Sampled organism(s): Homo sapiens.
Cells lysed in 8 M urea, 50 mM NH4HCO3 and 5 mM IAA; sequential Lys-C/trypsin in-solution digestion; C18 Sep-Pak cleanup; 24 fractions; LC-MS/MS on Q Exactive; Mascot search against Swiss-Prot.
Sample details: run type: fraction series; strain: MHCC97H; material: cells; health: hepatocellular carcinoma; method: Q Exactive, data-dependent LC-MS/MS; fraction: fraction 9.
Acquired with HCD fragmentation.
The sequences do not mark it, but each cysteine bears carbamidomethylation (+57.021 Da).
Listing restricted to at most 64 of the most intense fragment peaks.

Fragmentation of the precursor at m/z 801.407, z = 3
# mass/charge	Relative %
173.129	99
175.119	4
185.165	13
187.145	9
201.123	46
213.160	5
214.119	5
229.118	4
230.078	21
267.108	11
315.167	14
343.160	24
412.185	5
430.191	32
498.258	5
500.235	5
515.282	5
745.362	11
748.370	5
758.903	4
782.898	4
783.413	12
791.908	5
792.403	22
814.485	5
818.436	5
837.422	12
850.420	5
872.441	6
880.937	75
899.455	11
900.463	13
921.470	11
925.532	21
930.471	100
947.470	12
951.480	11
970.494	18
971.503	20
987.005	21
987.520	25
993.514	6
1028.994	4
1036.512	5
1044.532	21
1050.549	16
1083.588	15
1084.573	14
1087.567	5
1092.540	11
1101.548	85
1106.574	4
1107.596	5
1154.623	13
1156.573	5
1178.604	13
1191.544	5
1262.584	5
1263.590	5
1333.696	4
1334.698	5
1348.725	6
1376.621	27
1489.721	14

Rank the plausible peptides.
TVNDIVSALLNAEDEKREEEK
Confidence: 99%
Lower-ranked matches: none found

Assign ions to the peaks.
mz,ion
173.129,a(2)+
185.165,int IV-CO
201.123,b(2)+
213.160,int IV
214.119,int VN
229.118,int DI
230.078,int ND
315.167,b(3)+
343.160,int NDI
412.185,b(4)-H2O+
430.191,b(4)+
745.362,y(12)++
818.436,y(6)+
837.422,y(14)++
880.937,y(15)++
921.470,y(16)-H2O++
930.471,y(16)++
947.470,y(7)+
987.005,y(17)++
1044.532,y(18)++
1092.540,y(19)-H2O++
1101.548,y(19)++
1191.544,y(9)+
1262.584,y(10)+
1263.590,y(10)+ isotope
1376.621,y(11)+
1489.721,y(12)+

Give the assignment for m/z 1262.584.
m/z 1262.584 is labelled y(10)+, which refers to the last 10 residues (AEDEKREEEK), charge 1+.

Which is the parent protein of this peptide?
Baculoviral IAP repeat-containing protein 2 (BIRC2, Q13490), residues 426 to 446.

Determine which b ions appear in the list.
b2, b3 and b4.

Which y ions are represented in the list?
y6, y7, y9, y10, y11, y12, y14, y15, y16, y17, y18 and y19.